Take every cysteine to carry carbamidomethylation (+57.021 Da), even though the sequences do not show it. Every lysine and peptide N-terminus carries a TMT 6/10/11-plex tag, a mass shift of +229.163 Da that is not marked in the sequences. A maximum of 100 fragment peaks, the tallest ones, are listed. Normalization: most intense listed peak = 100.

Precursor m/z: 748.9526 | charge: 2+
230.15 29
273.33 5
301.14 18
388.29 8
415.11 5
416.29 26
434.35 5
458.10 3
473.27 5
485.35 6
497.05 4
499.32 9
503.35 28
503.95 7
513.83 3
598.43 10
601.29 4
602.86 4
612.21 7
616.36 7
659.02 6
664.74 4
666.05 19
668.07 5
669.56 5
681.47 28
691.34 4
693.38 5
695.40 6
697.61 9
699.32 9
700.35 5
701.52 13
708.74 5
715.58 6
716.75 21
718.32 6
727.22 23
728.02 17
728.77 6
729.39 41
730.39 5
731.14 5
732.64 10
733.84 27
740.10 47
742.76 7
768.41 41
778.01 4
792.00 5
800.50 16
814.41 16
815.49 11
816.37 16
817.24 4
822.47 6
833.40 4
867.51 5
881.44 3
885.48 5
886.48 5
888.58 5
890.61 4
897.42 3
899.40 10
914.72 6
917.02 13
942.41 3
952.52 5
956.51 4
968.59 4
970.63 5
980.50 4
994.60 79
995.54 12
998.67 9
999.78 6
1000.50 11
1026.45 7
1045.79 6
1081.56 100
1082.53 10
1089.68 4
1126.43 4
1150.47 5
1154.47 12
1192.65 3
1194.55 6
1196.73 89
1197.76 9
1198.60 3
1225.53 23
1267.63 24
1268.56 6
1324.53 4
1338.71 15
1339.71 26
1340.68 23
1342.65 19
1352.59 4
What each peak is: 499.32 -> y5 | 699.32 -> y7 +SL | 800.50 -> y8 +T | 899.40 -> y9 +V | 1000.50 -> y10 +T | 1196.73 -> y12 +PV | 301.14 -> b1 +A | 598.43 -> b4 +PVT | 697.61 -> b5 +V | 885.48 -> b7 +TS | 998.67 -> b8 +L | 681.47 -> y7-H2O | 881.44 -> y9-H2O | 867.51 -> b7-H2O | 273.33 -> a1 | 669.56 -> a5 | 740.10 -> parent-H2O^2 | 700.35 -> y7+i | 999.78 -> b8+i | 1197.76 -> y12+i
Best match: APVTVTSLPAGVR (confidence 99%)
Molecular formula: C64[13C]4H118N17[15N]O19 | Precursor mass error: -1.2 ppm | Share of listed intensity explained: 25% | Protein match: Host cell factor 1 (HCFC1, P51610) | Protein's organism: Homo sapiens | Order not shown by the fragments: P2-V3, P9-R13

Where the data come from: Source species: Homo sapiens. For digestion, trypsin was used. Spectra from Orbitrap Fusion Lumos, fragmentation method CID. Fragment masses are of low resolution, good to about 0.5 m/z.